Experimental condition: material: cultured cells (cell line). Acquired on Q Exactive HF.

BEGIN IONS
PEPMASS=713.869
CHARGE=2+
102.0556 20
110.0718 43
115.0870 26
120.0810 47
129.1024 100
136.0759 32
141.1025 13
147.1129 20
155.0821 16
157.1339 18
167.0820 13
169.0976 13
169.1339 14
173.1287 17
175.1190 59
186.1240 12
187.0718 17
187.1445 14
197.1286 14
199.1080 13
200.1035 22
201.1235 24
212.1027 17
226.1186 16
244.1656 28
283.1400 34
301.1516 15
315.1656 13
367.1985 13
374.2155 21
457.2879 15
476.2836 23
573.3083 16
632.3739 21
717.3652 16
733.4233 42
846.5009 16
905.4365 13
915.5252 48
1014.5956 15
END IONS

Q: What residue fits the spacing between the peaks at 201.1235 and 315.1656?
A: The spacing of 114.0421 matches asparagine (N), whose residue mass is 114.0429.

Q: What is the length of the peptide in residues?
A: Peptide length = 13 residues.

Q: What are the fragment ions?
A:
a2	173.1287
y1	175.1190
b2	201.1235
int(SNV-H2O)	283.1400
int(SNV)	301.1516
b3	315.1656
y4	476.2836
y6	632.3739
y7	733.4233
y8	846.5009
y9-H3PO4	915.5252
y10-H3PO4	1014.5956

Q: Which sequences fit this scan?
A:
#1 LSNVS[Phospho]LTGVSTIR (0.99)

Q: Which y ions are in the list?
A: y1, y4, y6, y7 and y8.